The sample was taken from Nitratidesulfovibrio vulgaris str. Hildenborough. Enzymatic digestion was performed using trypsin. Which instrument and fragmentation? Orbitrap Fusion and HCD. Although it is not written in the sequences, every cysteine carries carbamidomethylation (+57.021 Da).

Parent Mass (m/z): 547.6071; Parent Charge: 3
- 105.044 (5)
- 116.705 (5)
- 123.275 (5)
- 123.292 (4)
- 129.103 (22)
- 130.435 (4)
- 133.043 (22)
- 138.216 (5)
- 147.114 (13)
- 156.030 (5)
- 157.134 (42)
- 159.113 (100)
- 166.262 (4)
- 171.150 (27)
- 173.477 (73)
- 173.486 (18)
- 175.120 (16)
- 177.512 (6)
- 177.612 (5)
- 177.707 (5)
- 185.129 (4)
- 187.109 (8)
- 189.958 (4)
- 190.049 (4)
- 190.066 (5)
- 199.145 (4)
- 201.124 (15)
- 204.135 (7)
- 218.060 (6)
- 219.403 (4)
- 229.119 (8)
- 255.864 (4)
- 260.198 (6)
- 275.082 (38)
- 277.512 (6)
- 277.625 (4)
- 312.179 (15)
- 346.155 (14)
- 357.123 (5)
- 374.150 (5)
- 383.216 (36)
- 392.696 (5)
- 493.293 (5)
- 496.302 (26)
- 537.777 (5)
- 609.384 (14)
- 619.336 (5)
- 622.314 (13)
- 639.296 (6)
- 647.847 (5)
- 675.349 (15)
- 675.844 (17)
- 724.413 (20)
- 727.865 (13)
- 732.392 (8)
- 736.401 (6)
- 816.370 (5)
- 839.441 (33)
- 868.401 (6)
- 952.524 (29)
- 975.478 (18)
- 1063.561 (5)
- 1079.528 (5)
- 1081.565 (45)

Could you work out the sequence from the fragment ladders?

Precursor record: m/z 547.6071 | charge 3+ | neutral mass 1639.799 Da.

y fragments, read from the C-terminus, starting with one water and one proton (19.018):
y1 175.120: +156.102 = R
y2 312.179: +137.059 = H
y3 383.216: +71.037 = A
y4 496.302: +113.086 = L/I
y5 609.384: +113.082 = L/I
y6 724.413: +115.029 = D
y7 839.441: +115.028 = D
y8 952.524: +113.083 = L/I
y9 1081.565: +129.041 = E
End of the y ladder to MH+: 559.24 = a gap, not read here

Reading, N- to C-terminus: [gap 559.24]ELDDLLAHR (unresolved stretches are given as masses). Any L could be I.

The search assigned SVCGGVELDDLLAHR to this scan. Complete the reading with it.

559.24 = SVC(cam)GGV (calculated 559.242)
Whole peptide: calculated 1639.799 Da, measured 1639.799.

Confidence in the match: 0.99
Peaks accounted for: 133.04 is imm(C(cam)), 157.13 is LA-CO internal, 159.11 is a(2), 175.12 is y(1), 185.13 is LA internal, 187.11 is b(2), 190.07 is CG-CO internal, 201.12 is VE-CO internal, 218.06 is CG internal, 229.12 is VE internal, 275.08 is CGG internal, 312.18 is y(2), 374.15 is VCGG internal, 383.22 is y(3), 496.30 is y(4), 609.38 is y(5), 619.34 is y(11)^2+, 647.85 is y(12)^2+, 724.41 is y(6), 727.87 is y(13)^2+, 839.44 is y(7), 952.52 is y(8), 1063.56 is y(9)-H2O, 1081.57 is y(9)